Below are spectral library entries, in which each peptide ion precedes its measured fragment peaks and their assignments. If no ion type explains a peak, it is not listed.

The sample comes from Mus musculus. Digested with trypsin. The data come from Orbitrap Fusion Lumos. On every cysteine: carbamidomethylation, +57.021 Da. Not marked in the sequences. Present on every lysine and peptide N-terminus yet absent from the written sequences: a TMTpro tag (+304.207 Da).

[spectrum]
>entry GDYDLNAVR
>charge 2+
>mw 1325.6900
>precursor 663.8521
ProductMz        Intensity [%]    assignment
--------------------------------------------------
136.075          18               Imm-Y
158.092          12               y1-NH3
175.119          60               y1
257.160          10               y2-NH3
299.171          14               int LNA
305.214          21               whole tag
328.198          6                y3-NH3
345.224          7                y3
362.235          4                b1
442.241          10               y4-NH3
459.266          9                y4
477.262          15               b2
572.351          100              y5
612.336          3                a3
640.326          9                b3
755.352          23               b4
850.439          13               y7
868.436          5                b5
982.475          4                b6
Reliability: 0.99